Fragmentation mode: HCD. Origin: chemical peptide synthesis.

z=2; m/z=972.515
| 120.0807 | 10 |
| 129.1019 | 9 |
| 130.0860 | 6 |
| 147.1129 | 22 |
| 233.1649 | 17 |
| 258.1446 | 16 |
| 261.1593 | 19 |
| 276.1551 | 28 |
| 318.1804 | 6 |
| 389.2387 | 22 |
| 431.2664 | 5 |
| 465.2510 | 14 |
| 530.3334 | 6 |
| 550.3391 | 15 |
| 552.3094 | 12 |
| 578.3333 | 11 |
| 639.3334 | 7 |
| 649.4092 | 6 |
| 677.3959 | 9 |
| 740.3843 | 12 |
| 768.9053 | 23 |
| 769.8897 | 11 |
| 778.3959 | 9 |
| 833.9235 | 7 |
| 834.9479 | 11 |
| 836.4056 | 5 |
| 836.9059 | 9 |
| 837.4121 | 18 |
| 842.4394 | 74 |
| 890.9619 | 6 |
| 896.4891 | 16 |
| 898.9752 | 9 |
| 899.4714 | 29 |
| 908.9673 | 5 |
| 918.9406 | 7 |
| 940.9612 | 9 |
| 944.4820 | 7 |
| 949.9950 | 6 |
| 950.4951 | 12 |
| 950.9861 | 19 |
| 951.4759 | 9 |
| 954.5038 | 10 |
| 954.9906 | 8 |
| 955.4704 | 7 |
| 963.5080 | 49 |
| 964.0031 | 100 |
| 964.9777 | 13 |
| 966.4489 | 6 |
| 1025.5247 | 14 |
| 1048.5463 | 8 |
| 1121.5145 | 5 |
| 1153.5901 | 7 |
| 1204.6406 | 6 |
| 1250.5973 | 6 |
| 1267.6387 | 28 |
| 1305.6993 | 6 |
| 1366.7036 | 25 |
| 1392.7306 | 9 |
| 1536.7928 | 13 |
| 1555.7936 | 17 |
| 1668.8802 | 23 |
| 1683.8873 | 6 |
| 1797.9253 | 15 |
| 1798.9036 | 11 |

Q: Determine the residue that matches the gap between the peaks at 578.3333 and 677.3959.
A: The match is valine (V): gap 99.0626, residue mass 99.0684.

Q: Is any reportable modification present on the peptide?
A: No modification to report.

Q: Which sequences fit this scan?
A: FLFGLVNQERTSYLEK
ID confidence: 0.99

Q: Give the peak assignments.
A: 120.08 F immonium, 129.10 y1-H2O, 130.09 y1-NH3, 147.11 y1, 233.16 a2, 258.14 y2-H2O, 261.16 b2, 276.16 y2, 318.18 LFG internal, 389.24 y3, 431.27 LFGL internal, 465.25 b4, 550.34 a5, 552.31 y4, 578.33 b5, 639.33 y5, 649.41 a6, 677.40 b6, 740.38 y6, 768.91 y13++, 769.89 b13-NH3++, 778.40 b13++, 833.92 y14-NH3++, 834.95 b14++, 842.44 y14++, 890.96 b15-NH3++, 896.49 y7, 898.98 y15++, 899.47 b15++, 963.51 prec-H2O++, 964.00 prec-NH3++, 1025.52 y8, 1048.55 b9, 1153.59 y9, 1204.64 b10, 1250.60 y10-NH3, 1267.64 y10, 1305.70 b11, 1366.70 y11, 1392.73 b12, 1536.79 y13, 1555.79 b13, 1668.88 b14, 1683.89 y14, 1797.93 b15

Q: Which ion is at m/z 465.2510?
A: The peak at m/z 465.2510 belongs to b4, i.e. the first 4 residues (FLFG), charge 1+.

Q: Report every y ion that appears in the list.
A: y1, y2, y3, y4, y5, y6, y7, y8, y9, y10, y11, y13, y14 and y15.